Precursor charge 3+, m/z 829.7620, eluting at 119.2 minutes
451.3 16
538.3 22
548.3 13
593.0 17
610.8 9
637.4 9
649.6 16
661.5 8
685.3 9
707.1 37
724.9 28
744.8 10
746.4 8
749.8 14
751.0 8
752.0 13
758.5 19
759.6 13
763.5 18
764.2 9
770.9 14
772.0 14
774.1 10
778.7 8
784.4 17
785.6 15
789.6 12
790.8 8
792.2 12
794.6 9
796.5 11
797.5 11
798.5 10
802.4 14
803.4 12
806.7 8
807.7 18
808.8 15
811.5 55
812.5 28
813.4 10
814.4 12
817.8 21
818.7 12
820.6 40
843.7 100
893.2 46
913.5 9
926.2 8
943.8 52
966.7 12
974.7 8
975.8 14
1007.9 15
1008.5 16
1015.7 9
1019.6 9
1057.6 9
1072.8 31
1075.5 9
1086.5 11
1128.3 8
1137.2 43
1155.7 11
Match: LTEEETVC[+57.0215]LDLDK[+304.2071]VEAYR, probability 99%
Mods: carbamidomethylation on C8 and a TMTpro tag on K13; Chemical formula: C101[13C]7H176N24[15N]2O38S; Monoisotopic mass: 2486.2535 Da; Error: +4.3 ppm; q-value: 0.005; Species: Homo sapiens
What each peak is:
451.3 16 unknown
538.3 22 y4
548.3 13 unknown
593.0 17 unknown
610.8 9 unknown
637.4 9 y5
649.6 16 unknown
661.5 8 unknown
685.3 9 b6-H2O
707.1 37 y9++
724.9 28 unknown
744.8 10 unknown
746.4 8 unknown
749.8 14 unknown
751.0 8 unknown
752.0 13 unknown
758.5 19 unknown
759.6 13 unknown
763.5 18 y10++
764.2 9 unknown
770.9 14 unknown
772.0 14 unknown
774.1 10 unknown
778.7 8 unknown
784.4 17 b7-H2O
785.6 15 unknown
789.6 12 unknown
790.8 8 unknown
792.2 12 unknown
794.6 9 unknown
796.5 11 unknown
797.5 11 unknown
798.5 10 unknown
802.4 14 b7
803.4 12 unknown
806.7 8 unknown
807.7 18 unknown
808.8 15 unknown
811.5 55 unknown
812.5 28 unknown
813.4 10 unknown
814.4 12 unknown
817.8 21 unknown
818.7 12 unknown
820.6 40 unknown
843.7 100 y11++
893.2 46 y12++
913.5 9 unknown
926.2 8 b13++
943.8 52 y13++
966.7 12 unknown
974.7 8 unknown
975.8 14 b14++
1007.9 15 unknown
1008.5 16 unknown
1015.7 9 unknown
1019.6 9 unknown
1057.6 9 unknown
1072.8 31 y15++
1075.5 9 b9 or b16++
1086.5 11 unknown
1128.3 8 unknown
1137.2 43 y16++
1155.7 11 unknown

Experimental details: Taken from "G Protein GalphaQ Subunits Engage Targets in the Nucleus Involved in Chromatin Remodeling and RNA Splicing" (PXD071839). Species sampled: Homo sapiens. Experimental condition: strain: HEK293A; material: cells; extract: streptavidin pulldown of biotinylated proteins; multiplexed conditions: Galphaq(Q209L)-TurboID, Galphaq(wild type)-TurboID, TurboID-CaaX control. Digest: trypsin. Fragment spectra were generated by CID and measured on Orbitrap Fusion. Fragment m/z values are accurate only to about 0.5.